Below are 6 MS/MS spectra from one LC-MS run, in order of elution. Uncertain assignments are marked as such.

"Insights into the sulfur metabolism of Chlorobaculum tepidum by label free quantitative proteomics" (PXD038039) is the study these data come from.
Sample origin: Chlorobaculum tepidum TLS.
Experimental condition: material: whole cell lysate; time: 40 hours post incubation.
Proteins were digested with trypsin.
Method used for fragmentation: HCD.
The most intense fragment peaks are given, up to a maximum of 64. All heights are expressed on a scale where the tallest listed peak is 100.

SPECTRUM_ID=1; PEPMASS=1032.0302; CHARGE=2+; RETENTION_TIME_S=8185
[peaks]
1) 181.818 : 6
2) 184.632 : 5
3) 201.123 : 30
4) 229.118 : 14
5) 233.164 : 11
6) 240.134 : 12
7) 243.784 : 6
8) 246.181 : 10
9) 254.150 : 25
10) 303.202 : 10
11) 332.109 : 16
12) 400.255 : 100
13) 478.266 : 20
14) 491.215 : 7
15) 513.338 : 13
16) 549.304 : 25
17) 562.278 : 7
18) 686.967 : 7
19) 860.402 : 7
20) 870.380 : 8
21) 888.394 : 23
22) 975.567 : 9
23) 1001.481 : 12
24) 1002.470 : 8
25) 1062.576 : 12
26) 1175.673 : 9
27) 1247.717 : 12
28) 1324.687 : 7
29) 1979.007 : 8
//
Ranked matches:
1. DISEDEKAIYLSADIPGVK (confidence 90%)
Elemental formula: C91H147N21O33; Precursor error: -0.6 ppm
Assigned peaks: {"201.12": "a2", "229.12": "b2", "246.18": "y2", "254.15": "int PGV", "303.20": "y3", "332.11": "int SED", "400.26": "y4", "513.34": "y5", "860.40": "a8", "870.38": "b8-H2O", "888.39": "b8", "1001.48": "b9", "1062.58": "y10", "1175.67": "y11"}

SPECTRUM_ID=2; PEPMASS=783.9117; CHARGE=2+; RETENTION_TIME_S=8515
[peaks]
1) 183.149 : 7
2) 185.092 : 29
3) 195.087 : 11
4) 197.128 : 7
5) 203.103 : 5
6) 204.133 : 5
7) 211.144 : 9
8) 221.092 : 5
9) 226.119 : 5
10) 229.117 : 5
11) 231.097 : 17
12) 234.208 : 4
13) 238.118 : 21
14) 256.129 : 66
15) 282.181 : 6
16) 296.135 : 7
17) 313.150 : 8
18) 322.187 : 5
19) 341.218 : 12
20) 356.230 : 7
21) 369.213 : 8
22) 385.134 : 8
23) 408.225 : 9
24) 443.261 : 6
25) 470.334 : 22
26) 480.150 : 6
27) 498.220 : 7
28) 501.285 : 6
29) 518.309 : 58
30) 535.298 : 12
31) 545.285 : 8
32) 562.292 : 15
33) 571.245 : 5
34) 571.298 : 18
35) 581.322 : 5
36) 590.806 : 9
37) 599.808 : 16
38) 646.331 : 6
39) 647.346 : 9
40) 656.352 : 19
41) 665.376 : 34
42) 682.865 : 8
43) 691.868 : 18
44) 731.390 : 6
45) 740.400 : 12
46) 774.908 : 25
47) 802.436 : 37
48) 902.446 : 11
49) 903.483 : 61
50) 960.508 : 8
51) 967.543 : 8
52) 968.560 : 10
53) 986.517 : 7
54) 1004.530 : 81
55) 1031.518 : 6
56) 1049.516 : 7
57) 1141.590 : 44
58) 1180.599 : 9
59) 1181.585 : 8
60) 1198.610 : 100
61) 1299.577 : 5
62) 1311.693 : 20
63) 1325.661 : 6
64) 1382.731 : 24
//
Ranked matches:
1. SPALGHTTHFPVFR (confidence 99%)
Elemental formula: C73H107N21O18; Precursor error: -0.9 ppm
Assigned peaks: {"185.09": "b2", "195.09": "int GH", "197.13": "int PV", "203.10": "int TT", "238.12": "b3-H2O", "256.13": "b3", "282.18": "int PAL", "296.14": "int GHT", "322.19": "y2", "341.22": "a4", "369.21": "b4", "408.23": "b5-H2O", "501.29": "y4-NH3", "518.31": "y4", "545.29": "b6-H2O", "562.29": "y9-H2O^2+", "571.30": "y9^2+", "590.81": "y10-H2O^2+", "599.81": "y10^2+", "646.33": "b7-H2O", "647.35": "y11-H2O^2+", "656.35": "y11^2+", "665.38": "y5", "682.87": "y12-H2O^2+", "691.87": "y12^2+", "731.39": "y13-H2O^2+", "740.40": "y13^2+", "774.91": "precursor-H2O^2+", "802.44": "y6", "902.45": "b9", "903.48": "y7", "986.52": "y8-H2O", "1004.53": "y8", "1049.52": "b10", "1141.59": "y9", "1180.60": "y10-H2O", "1181.59": "y10-NH3", "1198.61": "y10", "1311.69": "y11", "1382.73": "y12"}

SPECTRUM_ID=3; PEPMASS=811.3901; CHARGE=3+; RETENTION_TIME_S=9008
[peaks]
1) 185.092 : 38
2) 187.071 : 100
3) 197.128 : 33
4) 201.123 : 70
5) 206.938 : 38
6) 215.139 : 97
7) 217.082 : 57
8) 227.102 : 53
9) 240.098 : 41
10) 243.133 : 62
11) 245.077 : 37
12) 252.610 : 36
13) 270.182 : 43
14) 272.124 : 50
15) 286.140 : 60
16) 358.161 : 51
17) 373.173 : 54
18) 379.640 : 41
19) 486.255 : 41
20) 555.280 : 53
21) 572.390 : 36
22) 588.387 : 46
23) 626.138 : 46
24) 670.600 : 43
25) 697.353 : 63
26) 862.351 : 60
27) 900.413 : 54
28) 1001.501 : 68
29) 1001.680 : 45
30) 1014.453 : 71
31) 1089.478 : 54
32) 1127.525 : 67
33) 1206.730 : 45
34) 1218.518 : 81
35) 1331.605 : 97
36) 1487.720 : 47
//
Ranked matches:
1. GDVTTLEDLGVIENLREQEDEG picked at isotope +1 (confidence 90%)
Elemental formula: C100H163N27O43
Assigned peaks: {"187.07": "y2-H2O", "270.18": "int LGV", "272.12": "b3", "286.14": "int DLG", "358.16": "int LED", "373.17": "b4", "862.35": "y7", "1089.48": "y9", "1218.52": "y10", "1331.61": "y11"}

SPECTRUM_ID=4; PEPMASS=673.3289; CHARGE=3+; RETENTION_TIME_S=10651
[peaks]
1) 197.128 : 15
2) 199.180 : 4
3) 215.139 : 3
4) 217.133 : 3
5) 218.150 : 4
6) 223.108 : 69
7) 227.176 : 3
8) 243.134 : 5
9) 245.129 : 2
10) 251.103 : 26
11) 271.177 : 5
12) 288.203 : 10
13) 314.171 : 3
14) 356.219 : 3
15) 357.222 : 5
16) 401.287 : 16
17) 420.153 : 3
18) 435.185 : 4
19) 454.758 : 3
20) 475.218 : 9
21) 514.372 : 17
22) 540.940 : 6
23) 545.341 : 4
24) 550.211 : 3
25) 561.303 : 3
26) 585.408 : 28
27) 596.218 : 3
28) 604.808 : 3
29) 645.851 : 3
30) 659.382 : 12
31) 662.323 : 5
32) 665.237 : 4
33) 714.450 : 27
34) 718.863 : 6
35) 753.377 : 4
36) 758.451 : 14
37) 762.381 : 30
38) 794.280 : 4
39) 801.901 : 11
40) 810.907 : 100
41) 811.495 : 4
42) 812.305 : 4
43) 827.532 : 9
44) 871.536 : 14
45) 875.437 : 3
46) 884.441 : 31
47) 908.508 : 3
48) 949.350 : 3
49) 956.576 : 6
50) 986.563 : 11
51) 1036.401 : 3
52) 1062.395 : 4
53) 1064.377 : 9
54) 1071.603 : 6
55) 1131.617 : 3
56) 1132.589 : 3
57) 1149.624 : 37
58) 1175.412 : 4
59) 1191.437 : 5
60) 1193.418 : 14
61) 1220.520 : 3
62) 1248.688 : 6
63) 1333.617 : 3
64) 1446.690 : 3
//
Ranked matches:
1. SYFPSIDDDELEAILIR + a sodium ion in place of a proton (+21.982 Da) (site open) (confidence 90%)
Assigned peaks: {"199.18": "int IL-CO", "215.14": "int EL-CO", "217.13": "int FP-CO", "223.11": "a2", "227.18": "int IL", "243.13": "int EL", "245.13": "int FP", "251.10": "b2", "271.18": "y2-NH3", "288.20": "y2", "314.17": "int LEA", "401.29": "y3", "514.37": "y4", "540.94": "y14^3+", "550.21": "int PSIDD[+21.9819]", "585.41": "y5", "604.81": "y10^2+", "662.32": "y11^2+", "665.24": "int PSIDD[+21.9819]D", "714.45": "y6", "718.86": "y12^2+", "753.38": "y13-H2O^2+", "762.38": "y13^2+", "801.90": "y14-H2O^2+", "810.91": "y14^2+", "827.53": "y7", "875.44": "y15-H2O^2+", "884.44": "y15^2+", "956.58": "y8", "1062.40": "b9", "1071.60": "y9", "1191.44": "b10"}

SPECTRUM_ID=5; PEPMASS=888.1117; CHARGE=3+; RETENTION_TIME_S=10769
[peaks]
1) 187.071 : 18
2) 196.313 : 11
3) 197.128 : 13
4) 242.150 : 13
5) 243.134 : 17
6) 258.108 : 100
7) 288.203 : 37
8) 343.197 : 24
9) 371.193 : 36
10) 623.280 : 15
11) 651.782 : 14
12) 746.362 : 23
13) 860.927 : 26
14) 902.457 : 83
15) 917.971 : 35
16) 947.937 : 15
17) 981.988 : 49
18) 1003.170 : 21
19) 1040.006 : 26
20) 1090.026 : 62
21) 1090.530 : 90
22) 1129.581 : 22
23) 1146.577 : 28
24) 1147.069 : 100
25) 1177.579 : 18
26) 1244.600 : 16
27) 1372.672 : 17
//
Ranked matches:
1. AGEIITDELAAAIQDNIGVEEAEIR plus a sodium ion in place of a proton (+21.982 Da), site not determined (confidence 40%)
2. other (confidence 60%)
Assigned peaks: {"187.07": "int GE", "242.15": "int IQ", "243.13": "int EI", "258.11": "b3", "288.20": "y2", "343.20": "a4", "371.19": "b4", "746.36": "y6", "902.46": "y8", "981.99": "y18^2+", "1090.03": "y20^2+", "1090.53": "y20^2+ 13C", "1129.58": "y10", "1146.58": "y21^2+", "1177.58": "b12", "1244.60": "y11", "1372.67": "y12"}

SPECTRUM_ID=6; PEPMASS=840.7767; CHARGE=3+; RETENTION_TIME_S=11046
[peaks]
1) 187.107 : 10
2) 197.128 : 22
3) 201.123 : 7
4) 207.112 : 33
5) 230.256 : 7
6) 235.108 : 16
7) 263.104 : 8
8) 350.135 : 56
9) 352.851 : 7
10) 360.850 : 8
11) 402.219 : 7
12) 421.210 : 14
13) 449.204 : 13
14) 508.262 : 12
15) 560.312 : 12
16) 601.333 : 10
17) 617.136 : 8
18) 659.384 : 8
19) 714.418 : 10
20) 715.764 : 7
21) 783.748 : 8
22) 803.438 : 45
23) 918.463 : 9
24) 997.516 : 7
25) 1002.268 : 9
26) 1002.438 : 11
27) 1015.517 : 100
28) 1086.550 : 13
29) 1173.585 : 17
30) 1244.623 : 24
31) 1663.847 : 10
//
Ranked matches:
1. SFDVLPVVTGFIASAPDGSVTNLGR picked at isotope +1 (confidence 90%)
Elemental formula: C113H179N29O36
Assigned peaks: {"187.11": "int SV", "197.13": "int PV", "201.12": "int VT", "207.11": "a2", "235.11": "b2", "263.10": "int FD", "350.14": "b3", "402.22": "y8^2+", "421.21": "a4", "449.20": "b4", "508.26": "y10^2+", "560.31": "y5", "601.33": "int PVVTGF", "659.38": "y6", "803.44": "y8", "918.46": "y9", "1015.52": "y10", "1086.55": "y11", "1173.59": "y12", "1244.62": "y13"}